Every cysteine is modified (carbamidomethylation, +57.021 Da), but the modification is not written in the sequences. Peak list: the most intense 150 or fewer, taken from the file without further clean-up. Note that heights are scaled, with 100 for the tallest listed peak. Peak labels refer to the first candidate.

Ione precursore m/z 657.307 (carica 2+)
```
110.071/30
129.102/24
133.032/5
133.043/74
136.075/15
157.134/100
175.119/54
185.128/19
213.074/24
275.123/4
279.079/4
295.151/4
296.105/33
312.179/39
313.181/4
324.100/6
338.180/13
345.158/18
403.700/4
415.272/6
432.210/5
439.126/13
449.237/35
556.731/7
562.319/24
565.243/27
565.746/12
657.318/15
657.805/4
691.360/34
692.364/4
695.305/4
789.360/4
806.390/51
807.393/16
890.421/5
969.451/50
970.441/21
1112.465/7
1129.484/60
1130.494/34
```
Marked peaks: 175.119 -> y1, 312.179 -> y2, 449.237 -> y3, 562.319 -> y4, 691.360 -> y5, 806.390 -> y6, 403.700 -> y6^2, 969.451 -> y7, 1129.484 -> y8, 565.243 -> y8^2, 185.128 -> b2, 345.158 -> b3, 295.151 -> y2-17, 432.210 -> y3-17, 789.360 -> y6-17, 1112.465 -> y8-17, 556.731 -> y8-17^2, 157.134 -> a2, 275.123 -> internal HH, 296.105 -> internal CY-28, 324.100 -> internal CY, 439.126 -> internal CYD, 110.071 -> imm. H, 133.043 -> imm. C(cam), 136.075 -> imm. Y, 313.181 -> y2+i, 565.746 -> y8^2+i, 692.364 -> y5+i, 807.393 -> y6+i, 1130.494 -> y8+i
Top candidate: AICYDELHHR
Match confidence: 0.99
Mods: only the fixed ones
Elemental formula: C56H84N18O17S
Theoretical neutral mass: 1312.5983 Da
Explained intensity: 86%
Cleavages seen: 8 of 9
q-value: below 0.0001
Measured neutral mass: 1312.599 Da

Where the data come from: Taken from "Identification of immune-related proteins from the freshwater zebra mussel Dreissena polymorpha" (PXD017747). Sample: Dreissena polymorpha. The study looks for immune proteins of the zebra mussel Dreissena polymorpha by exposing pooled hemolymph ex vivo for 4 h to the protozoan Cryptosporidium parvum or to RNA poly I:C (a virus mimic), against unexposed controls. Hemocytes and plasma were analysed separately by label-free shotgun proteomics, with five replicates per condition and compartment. The proteins were cleaved with trypsin. Acquired on Q Exactive HF.